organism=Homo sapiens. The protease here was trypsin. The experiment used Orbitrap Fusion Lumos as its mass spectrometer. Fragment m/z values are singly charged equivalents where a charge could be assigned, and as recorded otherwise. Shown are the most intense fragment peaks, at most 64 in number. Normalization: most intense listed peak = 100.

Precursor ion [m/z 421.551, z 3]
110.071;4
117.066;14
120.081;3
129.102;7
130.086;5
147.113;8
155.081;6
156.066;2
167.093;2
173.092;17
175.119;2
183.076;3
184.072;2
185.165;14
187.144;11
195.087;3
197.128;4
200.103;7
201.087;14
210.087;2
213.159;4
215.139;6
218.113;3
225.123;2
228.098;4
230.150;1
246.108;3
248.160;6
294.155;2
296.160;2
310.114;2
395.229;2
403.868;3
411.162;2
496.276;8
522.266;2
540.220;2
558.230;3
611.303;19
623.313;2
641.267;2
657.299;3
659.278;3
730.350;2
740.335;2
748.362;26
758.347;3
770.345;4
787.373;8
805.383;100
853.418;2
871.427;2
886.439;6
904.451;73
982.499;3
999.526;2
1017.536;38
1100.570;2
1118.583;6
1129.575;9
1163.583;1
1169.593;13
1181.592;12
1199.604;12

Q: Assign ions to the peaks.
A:
147.11 y1
248.16 y2
395.23 y3
496.28 y4
611.30 y5
748.36 y6
805.38 y7
904.45 y8
1017.54 y9
1118.58 y10
246.11 b2
129.10 y1-H2O
130.09 y1-NH3
230.15 y2-H2O
730.35 y6-H2O
787.37 y7-H2O
886.44 y8-H2O
999.53 y9-H2O
1100.57 y10-H2O
228.10 b2-H2O
117.07 a1
218.11 a2
167.09 GH-CO internal
185.17 LV-CO internal
187.14 TL-CO internal
195.09 GH internal
197.13 TL-H2O internal
213.16 LV internal
215.14 TL internal
294.16 VGH internal
310.11 GHD internal
411.16 GHDT internal
110.07 Imm-H
120.08 Imm-F

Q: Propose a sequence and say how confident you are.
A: [Carbamidomethyl]-STLVGHDTFTK (prob. 85%); else another sequence or form (prob. 15%)

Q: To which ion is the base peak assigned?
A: mz=805.383; ion=y7; description=the last 7 residues (GHDTFTK), charge 1+

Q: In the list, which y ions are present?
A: y1, y2, y3, y4, y5, y6, y7, y8, y9 and y10.

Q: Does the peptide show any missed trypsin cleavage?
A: No, none.